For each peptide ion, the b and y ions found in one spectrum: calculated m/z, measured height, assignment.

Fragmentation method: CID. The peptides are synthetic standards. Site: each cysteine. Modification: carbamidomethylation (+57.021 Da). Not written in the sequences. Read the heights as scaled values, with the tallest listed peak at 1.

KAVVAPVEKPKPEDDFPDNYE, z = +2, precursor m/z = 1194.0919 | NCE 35
398.2762; I=0.080 <b4> | 425.1667; I=0.020 <y3> | 469.3133; I=0.350 <b5> | 566.3661; I=0.020 <b6> | 574.3635; I=0.010 <b11 2+> | 637.2464; I=0.560 <y5> |
665.4344; I=0.100 <b7> | 687.4112; I=0.010 <b13 2+> | 744.9247; I=0.020 <b14 2+> | 784.3148; I=0.560 <y6> | 794.4771; I=0.260 <b8> | 802.4381; I=0.040 <b15 2+> |
875.9724; I=0.080 <b16 2+> | 899.3417; I=0.070 <y7> | 922.5720; I=0.430 <b9> | 924.4987; I=0.080 <b17 2+> | 959.9389; I=0.110 <y16 2+> | 982.0122; I=1.000 <b18 2+> |
995.4575; I=0.100 <y17 2+> | 1014.3687; I=0.030 <y8> | 1019.6248; I=0.030 <b10> | 1039.0337; I=0.120 <b19 2+> | 1044.9917; I=0.150 <y18 2+> | 1094.5259; I=0.190 <y19 2+> |
1120.5653; I=0.700 <b20 2+> | 1130.0444; I=0.170 <y20 2+> | 1147.7197; I=0.360 <b11> | 1240.4641; I=0.300 <y10> | 1244.7725; I=0.010 <b12> | 1368.5590; I=0.040 <y11> |
1373.8151; I=0.110 <b13> | 1465.6118; I=0.450 <y12> | 1488.8420; I=0.430 <b14> | 1593.7068; I=0.200 <y13> | 1603.8690; I=0.580 <b15> | 1722.7494; I=0.070 <y14> |
1750.9374; I=0.420 <b16> | 1821.8177; I=0.020 <y15> | 1918.8705; I=0.520 <y16> | 1963.0171; I=0.010 <b18> | 1989.9076; I=0.150 <y17>

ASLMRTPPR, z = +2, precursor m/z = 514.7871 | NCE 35
159.0764; I=0.030 <b2> | 175.1190; I=0.340 <y1> | 235.6397; I=0.020 <y4 2+> | 272.1717; I=0.400 <y2> | 313.6903; I=0.050 <y5 2+> | 330.6785; I=0.030 <b6 2+> |
369.2245; I=0.990 <y3> | 379.2049; I=0.120 <b7 2+> | 403.2010; I=0.080 <b4> | 427.7313; I=0.240 <b8 2+> | 435.7525; I=0.370 <y7 2+> | 470.2722; I=1.000 <y4> |
479.2686; I=0.190 <y8 2+> | 559.3021; I=0.490 <b5> | 626.3733; I=0.090 <y5> | 660.3497; I=0.710 <b6> | 757.4138; I=0.090 <y6> | 854.4553; I=0.400 <b8> |
870.4978; I=0.020 <y7>

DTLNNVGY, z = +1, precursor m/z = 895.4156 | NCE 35
444.2089; I=0.020 <b4> | 452.2140; I=0.020 <y4> | 558.2518; I=0.090 <b5> | 566.2569; I=0.040 <y5> | 657.3203; I=1.000 <b6> | 679.3409; I=0.090 <y6> |
714.3417; I=0.190 <b7>

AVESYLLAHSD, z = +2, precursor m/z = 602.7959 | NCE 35
221.0768; I=0.173 <y2> | 300.1554; I=0.135 <b3> | 328.1741; I=0.038 <y6 2+> | 358.1357; I=0.404 <y3> | 387.1874; I=0.058 <b4> | 409.7058; I=0.019 <y7 2+> |
429.1729; I=0.404 <y4> | 453.2218; I=0.173 <y8 2+> | 492.7611; I=0.154 <b9 2+> | 517.7431; I=0.173 <y9 2+> | 536.2771; I=1.000 <b10 2+> | 542.2569; I=0.615 <y5> |
550.2507; I=0.827 <b5> | 655.3409; I=0.365 <y6> | 663.3348; I=0.500 <b6> | 776.4189; I=0.327 <b7> | 818.4043; I=0.135 <y7> | 847.4560; I=0.461 <b8> |
905.4363; I=0.231 <y8> | 984.5149; I=0.385 <b9> | 1034.4789; I=0.077 <y9> | 1071.5470; I=0.135 <b10>

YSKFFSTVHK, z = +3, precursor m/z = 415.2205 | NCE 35
147.1128; I=0.049 <y1> | 242.6475; I=0.049 <y4 2+> | 251.1026; I=0.098 <b2> | 284.1717; I=0.049 <y2> | 286.1635; I=0.131 <y5 2+> | 337.1708; I=0.115 <b5 2+> |
359.6978; I=0.033 <y6 2+> | 379.1976; I=0.033 <b3> | 380.6869; I=0.066 <b6 2+> | 383.2401; I=0.131 <y3> | 431.2107; I=0.033 <b7 2+> | 433.2320; I=0.066 <y7 2+> |
484.2878; I=0.262 <y4> | 497.2794; I=0.361 <y8 2+> | 526.2660; I=0.066 <b4> | 540.7955; I=1.000 <y9 2+> | 549.2744; I=0.213 <b9 2+> | 571.3198; I=0.197 <y5> |
673.3344; I=0.098 <b5> | 718.3882; I=0.016 <y6> | 760.3665; I=0.033 <b6> | 865.4567; I=0.033 <y7> | 960.4825; I=0.016 <b8>

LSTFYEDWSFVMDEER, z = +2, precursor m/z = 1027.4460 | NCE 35
548.2311; I=0.333 <y4> | 679.2715; I=0.833 <y5> | 778.3400; I=0.667 <y6> | 856.3723; I=0.167 <b7> | 925.4084; I=0.833 <y7> | 1012.4404; I=1.000 <y8> |
1198.5198; I=0.667 <y9> | 1313.5466; I=1.000 <y10> | 1375.6205; I=0.333 <b11> | 1442.5892; I=1.000 <y11> | 1605.6526; I=0.333 <y12>

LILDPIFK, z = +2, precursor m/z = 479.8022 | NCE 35
227.1754; I=0.340 <b2> | 340.2595; I=0.030 <b3> | 423.2602; I=0.020 <y7 2+> | 455.2864; I=0.030 <b4> | 504.3181; I=0.060 <y4> | 619.3450; I=0.090 <y5> |
732.4291; I=1.000 <y6> | 812.4916; I=0.010 <b7> | 845.5131; I=0.020 <y7>

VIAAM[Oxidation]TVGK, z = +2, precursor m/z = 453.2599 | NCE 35
204.1343; I=0.030 <y2> | 213.1598; I=0.260 <b2> | 284.1969; I=0.040 <b3> | 347.1836; I=0.030 <y7 2+> | 355.2340; I=0.010 <b4> | 404.2504; I=0.040 <y4> |
551.2858; I=0.030 <y5> | 622.3229; I=0.090 <y6> | 693.3600; I=1.000 <y7> | 702.3855; I=0.030 <b7> | 759.4069; I=0.010 <b8> | 806.4440; I=0.020 <y8>